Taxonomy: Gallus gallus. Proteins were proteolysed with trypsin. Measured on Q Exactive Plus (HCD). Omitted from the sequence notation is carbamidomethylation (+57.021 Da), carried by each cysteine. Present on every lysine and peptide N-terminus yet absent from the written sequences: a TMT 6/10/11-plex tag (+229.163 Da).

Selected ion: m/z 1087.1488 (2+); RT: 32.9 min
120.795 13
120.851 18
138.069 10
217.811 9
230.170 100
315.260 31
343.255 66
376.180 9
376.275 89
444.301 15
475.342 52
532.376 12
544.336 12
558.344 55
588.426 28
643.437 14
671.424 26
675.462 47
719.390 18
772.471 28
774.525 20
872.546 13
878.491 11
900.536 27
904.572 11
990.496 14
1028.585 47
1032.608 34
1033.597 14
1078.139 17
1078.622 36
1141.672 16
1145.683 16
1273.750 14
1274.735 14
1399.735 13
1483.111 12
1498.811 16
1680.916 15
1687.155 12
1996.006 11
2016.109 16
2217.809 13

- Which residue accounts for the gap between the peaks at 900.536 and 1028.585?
  The match is glutamine (Q): gap 128.049, residue mass 128.059.

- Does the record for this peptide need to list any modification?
  No, there is none to report.

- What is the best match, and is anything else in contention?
  ITNLTQQIEEVSIVK
Est. probability: 99%

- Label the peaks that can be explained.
  whole tag at 230.170 | a1 at 315.260 | b1 at 343.255 | y1 at 376.275 | b2 at 444.301 | y2 at 475.342 | b3 at 558.344 | y3 at 588.426 | b4 at 671.424 | y4 at 675.462 | b5 at 772.471 | y5 at 774.525 | b6 at 900.536 | b7 at 1028.585 | y7 at 1032.608 | p-H2O++ at 1078.139 | p-NH3++ at 1078.622 | b8 at 1141.672 | y8 at 1145.683 | y9 at 1273.750 | b10 at 1399.735 | b11 at 1498.811 | b13-H2O at 1680.916